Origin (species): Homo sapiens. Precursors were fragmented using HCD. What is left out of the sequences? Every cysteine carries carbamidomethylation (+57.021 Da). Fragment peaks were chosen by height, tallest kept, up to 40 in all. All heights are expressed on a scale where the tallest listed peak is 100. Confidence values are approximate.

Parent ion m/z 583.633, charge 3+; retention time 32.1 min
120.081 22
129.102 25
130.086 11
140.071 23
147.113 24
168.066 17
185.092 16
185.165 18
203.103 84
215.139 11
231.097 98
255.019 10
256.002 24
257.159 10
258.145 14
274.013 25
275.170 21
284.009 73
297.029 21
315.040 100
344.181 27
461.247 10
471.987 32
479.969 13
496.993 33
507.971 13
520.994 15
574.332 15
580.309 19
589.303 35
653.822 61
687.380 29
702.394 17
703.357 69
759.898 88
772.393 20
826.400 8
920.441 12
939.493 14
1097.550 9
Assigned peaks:
ion	m/z
imm(F)	120.081
y1-H2O	129.102
y1-NH3	130.086
y1	147.113
a2	203.103
b2	231.097
y2-H2O	257.159
y2-NH3	258.145
y2	275.170
b3	344.181
y5	580.309
y11²⁺	589.303
y12²⁺	653.822
y13²⁺	703.357
y14²⁺	759.898
y9	920.441
Top hit: TELVETRPAGDGTFQK
ID confidence: confident
Competing matches: none in contention
Mods: none | Theoretical neutral mass: 1747.8741 Da | Cleavages seen: 8 of 15 | Precursor neutral mass: 1747.877 Da | Order taken from the database: T1-E2, T6-R7, P8-D11, G12-F14